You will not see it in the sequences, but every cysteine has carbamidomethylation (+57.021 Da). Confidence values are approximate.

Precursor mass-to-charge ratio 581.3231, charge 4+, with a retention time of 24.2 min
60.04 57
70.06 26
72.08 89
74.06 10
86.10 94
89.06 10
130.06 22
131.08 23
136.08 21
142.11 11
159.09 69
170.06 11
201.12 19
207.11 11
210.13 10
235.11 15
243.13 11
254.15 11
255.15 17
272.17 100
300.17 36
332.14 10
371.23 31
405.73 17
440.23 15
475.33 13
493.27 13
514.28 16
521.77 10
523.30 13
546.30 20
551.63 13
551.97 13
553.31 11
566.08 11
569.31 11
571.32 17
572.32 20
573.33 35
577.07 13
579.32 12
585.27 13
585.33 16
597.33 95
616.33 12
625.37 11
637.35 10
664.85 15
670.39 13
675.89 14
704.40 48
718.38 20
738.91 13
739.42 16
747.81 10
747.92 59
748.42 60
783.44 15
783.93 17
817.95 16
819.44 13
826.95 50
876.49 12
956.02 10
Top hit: WLLSAVSASGTTETLKFLKNR 90%
Modified residues: none | Elemental formula: C105H172N28O31 | Calculated monoisotopic mass: 2321.2743 Da | Mass error: -4.7 ppm | Matched intensity: 59% | Cleavages seen: 9 of 20 | Neutral mass: 2321.263 Da | Stretches of unproven order: W1-L2, S4-A5, T12-R21
Peak assignments:
Imm-S	60.04
Imm-V	72.08
Imm-T	74.06
Imm-L/I	86.10
Imm-W	159.09
int(LS)	201.12
a(2)	272.17
b(2)	300.17
int(TTE)	332.14
int(LSAV)	371.23
y(15)^3+	551.63
b(5)-H2O	553.31
b(5)	571.32
parent-NH3^4+	577.07
y(10)^2+	625.37
y(18)^3+	637.35
b(6)	670.39
y(11)^2+	675.89
y(12)^2+	704.40
y(13)-H2O^2+	738.91
b(7)-H2O	739.42
y(13)^2+	747.92
y(13)^2+ M+1	748.42
y(14)^2+	783.44
y(15)-H2O^2+	817.95
y(15)^2+	826.95
y(16)^2+	876.49

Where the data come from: Enzyme: trypsin. For these spectra the fragmentation method was CID.